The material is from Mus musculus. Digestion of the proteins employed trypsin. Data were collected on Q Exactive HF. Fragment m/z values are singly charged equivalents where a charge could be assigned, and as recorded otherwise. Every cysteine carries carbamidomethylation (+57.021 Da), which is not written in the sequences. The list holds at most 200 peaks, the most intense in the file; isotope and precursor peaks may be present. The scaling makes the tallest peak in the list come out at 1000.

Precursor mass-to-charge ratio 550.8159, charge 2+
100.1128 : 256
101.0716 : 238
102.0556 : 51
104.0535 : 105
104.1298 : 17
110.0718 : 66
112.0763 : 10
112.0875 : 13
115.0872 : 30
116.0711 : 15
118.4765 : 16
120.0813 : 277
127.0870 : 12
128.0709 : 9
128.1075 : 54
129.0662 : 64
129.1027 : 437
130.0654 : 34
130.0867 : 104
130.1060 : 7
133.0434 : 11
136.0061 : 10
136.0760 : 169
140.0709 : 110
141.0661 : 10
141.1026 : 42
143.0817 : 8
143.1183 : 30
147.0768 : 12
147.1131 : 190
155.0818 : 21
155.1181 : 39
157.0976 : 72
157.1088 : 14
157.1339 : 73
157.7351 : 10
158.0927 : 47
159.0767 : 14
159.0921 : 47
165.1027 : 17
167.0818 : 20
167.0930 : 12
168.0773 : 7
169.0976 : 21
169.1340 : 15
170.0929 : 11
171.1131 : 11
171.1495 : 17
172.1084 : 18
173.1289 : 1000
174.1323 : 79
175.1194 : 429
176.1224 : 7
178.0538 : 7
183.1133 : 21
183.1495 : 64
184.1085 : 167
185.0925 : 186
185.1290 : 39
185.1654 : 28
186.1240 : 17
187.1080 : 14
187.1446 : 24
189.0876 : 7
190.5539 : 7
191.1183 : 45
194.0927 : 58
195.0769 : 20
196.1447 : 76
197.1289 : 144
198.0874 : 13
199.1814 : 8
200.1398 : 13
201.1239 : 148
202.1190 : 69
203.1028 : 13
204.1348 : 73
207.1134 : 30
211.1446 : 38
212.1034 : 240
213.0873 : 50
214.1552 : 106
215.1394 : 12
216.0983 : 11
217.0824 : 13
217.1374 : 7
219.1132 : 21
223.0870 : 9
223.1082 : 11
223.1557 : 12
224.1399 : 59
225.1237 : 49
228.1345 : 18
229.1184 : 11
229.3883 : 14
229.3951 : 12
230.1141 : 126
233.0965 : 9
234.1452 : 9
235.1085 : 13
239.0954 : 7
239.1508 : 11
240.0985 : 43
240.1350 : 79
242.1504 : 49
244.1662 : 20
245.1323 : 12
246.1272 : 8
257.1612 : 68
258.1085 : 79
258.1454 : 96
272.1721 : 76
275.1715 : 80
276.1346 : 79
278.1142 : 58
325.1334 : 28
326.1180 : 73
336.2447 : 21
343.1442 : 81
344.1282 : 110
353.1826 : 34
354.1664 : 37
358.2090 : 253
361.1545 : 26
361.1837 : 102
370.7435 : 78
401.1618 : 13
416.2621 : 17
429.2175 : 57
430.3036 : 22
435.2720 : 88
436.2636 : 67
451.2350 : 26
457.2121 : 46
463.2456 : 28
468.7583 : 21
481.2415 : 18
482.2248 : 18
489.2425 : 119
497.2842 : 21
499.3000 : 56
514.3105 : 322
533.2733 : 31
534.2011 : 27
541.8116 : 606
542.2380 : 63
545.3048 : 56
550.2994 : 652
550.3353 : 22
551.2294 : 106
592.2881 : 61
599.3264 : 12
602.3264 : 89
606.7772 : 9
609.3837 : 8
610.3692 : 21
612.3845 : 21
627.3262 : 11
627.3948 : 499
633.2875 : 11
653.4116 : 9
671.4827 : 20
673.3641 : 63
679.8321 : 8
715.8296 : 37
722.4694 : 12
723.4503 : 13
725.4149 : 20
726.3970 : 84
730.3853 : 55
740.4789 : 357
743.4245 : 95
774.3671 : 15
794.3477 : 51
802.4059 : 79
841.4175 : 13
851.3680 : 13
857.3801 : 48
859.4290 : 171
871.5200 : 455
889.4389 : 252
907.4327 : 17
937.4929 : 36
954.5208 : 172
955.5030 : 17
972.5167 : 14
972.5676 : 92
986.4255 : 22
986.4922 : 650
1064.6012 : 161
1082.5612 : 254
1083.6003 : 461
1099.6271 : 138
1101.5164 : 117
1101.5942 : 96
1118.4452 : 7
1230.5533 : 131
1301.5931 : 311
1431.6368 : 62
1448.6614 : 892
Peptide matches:
* QTMLLRPGGK [secure]
Modified residues: none | Molecular formula: C47H85N15O13S | Mass error: +0.0 ppm | Backbone bonds with an ion: 8 of 9 | Protein match: CCAAT/enhancer-binding protein zeta (Cebpz, P53569) | Residues: 173-182 | Organism: Mus musculus | Measured neutral mass: 1099.617 Da
Assignments:
parent-H2O(2+) 541.8116
y(6) 627.3948
y(8) 871.5200
y(1)-H2O 129.1027
y(7) 740.4789
y(5) 514.3105
y(4) 358.2090
b(2)-H2O 212.1034
a(1) 101.0716
y(1) 147.1131
b(9) 954.5208
b(2) 230.1141
b(3)-NH3 344.1282
imm(M) 104.0535
y(1)-NH3 130.0867
b(6) 743.4245
y(9) 972.5676
b(6)-NH3 726.3970
b(3)-H2O 343.1442
y(7)(2+) 370.7435
y(2) 204.1348
a(2) 202.1190
y(8)(2+) 436.2636
b(2)-NH3 213.0873
b(4)-NH3 457.2121
b(9)-NH3 937.4929
b(3) 361.1545
y(5)-NH3 497.2842
b(9)-H2O(2+) 468.7583
y(6)-NH3 610.3692
b(6)-H2O 725.4149
y(2)-H2O 186.1240
y(2)-NH3 187.1080
imm(R-NH3) 112.0875
y(7)-NH3 723.4503
y(1)-H2O M+1 130.1060